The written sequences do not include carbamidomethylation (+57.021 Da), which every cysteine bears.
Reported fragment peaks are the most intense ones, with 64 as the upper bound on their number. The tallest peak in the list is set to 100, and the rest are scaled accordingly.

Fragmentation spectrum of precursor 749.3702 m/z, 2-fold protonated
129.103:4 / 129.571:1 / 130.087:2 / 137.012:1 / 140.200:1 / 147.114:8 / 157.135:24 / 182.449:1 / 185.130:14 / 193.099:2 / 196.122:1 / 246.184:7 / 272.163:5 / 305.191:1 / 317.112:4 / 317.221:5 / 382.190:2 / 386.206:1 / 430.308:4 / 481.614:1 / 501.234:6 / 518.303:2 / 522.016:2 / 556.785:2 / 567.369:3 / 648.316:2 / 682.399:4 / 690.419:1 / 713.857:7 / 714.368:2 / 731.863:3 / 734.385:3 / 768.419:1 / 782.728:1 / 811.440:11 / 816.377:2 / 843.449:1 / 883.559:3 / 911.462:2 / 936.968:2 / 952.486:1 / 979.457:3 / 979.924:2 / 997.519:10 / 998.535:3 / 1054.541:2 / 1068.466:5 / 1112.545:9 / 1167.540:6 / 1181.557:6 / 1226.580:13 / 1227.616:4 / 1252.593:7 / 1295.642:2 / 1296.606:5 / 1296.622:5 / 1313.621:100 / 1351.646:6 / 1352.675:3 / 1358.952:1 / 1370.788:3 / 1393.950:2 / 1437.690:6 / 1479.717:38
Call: AISNDWEDHLAVK (confident, 99%)
Cleavages seen: 12 of 12; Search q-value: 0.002; Protein: Heat shock protein 90 (HSP-90, Q8I8Z4)
Ions assigned: 1313.621 y11, 157.135 a2, 185.130 b2, 1226.580 y10, 811.440 y7, 997.519 y8, 1112.545 y9, 147.114 y1, 1252.593 b11, 246.184 y2, 713.857 y12^2+, 501.234 b5, 1351.646 b12, 1181.557 b10, 317.221 y3, 1296.606 y11-NH3, 1068.466 b9, 272.163 b3, 430.308 y4, 682.399 y6, 317.112 internal SND, 129.103 y1-H2O, 998.535 y8 isotope, 567.369 y5, 714.368 y12^2+ isotope, 130.087 y1-NH3, 556.785 y9^2+, 648.316 y11-H2O^2+, 816.377 b7, 386.206 b4

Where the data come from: The sample analysed here came from Diplonema papillatum. Experimental condition: strain: ATCC 50162; material: cells; medium: ocean salt medium with 1% horse serum and 0.04% yeast extract; time: late exponential phase. Digestion protease: trypsin. Spectrometer: LTQ Orbitrap Elite. Fragment m/z values are singly charged equivalents where a charge could be assigned, and as recorded otherwise.